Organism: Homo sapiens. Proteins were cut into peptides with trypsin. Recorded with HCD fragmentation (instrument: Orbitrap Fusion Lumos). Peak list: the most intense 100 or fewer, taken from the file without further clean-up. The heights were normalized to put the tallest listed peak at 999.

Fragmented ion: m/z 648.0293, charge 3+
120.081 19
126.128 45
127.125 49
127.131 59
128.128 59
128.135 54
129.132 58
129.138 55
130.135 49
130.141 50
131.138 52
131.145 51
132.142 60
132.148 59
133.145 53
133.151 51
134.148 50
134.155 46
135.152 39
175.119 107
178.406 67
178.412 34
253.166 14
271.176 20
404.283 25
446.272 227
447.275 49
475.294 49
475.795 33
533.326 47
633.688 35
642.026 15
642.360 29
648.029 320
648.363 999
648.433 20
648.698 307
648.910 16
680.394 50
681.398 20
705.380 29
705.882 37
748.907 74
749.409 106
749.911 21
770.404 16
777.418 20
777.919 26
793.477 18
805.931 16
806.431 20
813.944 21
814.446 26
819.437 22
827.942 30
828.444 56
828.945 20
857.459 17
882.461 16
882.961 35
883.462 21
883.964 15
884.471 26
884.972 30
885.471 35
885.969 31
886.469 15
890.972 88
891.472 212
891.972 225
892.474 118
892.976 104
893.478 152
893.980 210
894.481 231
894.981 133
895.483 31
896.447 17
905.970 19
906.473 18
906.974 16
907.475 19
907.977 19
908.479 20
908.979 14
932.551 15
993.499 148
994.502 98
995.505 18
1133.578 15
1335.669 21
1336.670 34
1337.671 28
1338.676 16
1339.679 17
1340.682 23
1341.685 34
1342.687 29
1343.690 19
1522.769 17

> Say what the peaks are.
p+++ = 648.03; y4 = 446.27; y9 = 993.50; y1 = 175.12; b10++ M+1 = 749.41; y9 M+1 = 994.50; b10++ = 748.91; tag reporter = 132.14; tag reporter = 132.15; tag reporter = 128.13; tag reporter = 127.13; tag reporter = 129.13; b12++ M+1 = 828.44; tag reporter = 129.14; tag reporter = 128.14; tag reporter = 133.15; tag reporter = 131.14; tag reporter = 131.15; tag reporter = 133.15; b3 = 680.39; tag reporter = 130.14; tag reporter = 134.15; b5++ = 475.29; tag reporter = 130.14; tag reporter = 127.13; y4 M+1 = 447.28; b2 = 533.33; tag reporter = 134.16; tag reporter = 126.13; tag reporter = 135.15; y12++ M+1 = 705.88; b5++ M+1 = 475.80; b12++ = 827.94; y12++ = 705.38; p-H2O+++ M+1 = 642.36; b11++ M+1 = 777.92; b1 = 404.28; b10++ M+2 = 749.91; b11++ = 777.42; b12++ M+2 = 828.95; y2-NH3 = 271.18; b3 M+1 = 681.40; imm. F = 120.08; b4 = 793.48; y9 M+2 = 995.51; y8 = 896.45; p-H2O+++ = 642.03; b5-NH3 = 932.55

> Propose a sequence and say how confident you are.
[+304.2071]-VEFLRPSFTDGTIR
Estimated confidence: firm

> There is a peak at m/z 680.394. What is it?
m/z 680.394 represents b3, namely the first 3 residues (VEF), charge 1+.